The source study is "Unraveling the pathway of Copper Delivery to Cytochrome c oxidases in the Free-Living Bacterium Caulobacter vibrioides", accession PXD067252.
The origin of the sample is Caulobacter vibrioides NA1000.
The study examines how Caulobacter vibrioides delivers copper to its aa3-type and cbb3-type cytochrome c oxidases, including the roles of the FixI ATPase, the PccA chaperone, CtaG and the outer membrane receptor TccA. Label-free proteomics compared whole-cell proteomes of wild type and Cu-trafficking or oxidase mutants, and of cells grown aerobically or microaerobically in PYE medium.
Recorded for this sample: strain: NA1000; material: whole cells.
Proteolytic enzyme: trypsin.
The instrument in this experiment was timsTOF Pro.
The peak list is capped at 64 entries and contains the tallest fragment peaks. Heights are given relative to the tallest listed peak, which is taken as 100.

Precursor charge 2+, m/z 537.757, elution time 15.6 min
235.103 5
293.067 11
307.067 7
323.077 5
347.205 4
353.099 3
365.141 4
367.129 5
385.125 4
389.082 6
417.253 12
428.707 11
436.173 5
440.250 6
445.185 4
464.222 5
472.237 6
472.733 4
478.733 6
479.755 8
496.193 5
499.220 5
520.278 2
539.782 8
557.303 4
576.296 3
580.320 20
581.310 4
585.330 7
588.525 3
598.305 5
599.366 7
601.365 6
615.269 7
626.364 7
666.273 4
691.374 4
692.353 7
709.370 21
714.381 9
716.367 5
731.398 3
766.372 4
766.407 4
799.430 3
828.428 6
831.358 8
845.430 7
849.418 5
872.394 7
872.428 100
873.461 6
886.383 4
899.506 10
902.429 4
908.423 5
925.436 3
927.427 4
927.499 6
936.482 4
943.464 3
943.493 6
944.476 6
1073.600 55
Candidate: MAYEYNKR
Certainty: 0.99
Molecular formula: C47H71N13O14S | Monoisotopic mass: 1073.4964 Da | Intensity explained: 31% | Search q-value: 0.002 | Measured neutral mass: 1073.499 Da
Labelled peaks: y3 at 417.253; y7(2+) at 472.237; y4 at 580.320; y5 at 709.370; y6 at 872.428; y7 at 943.464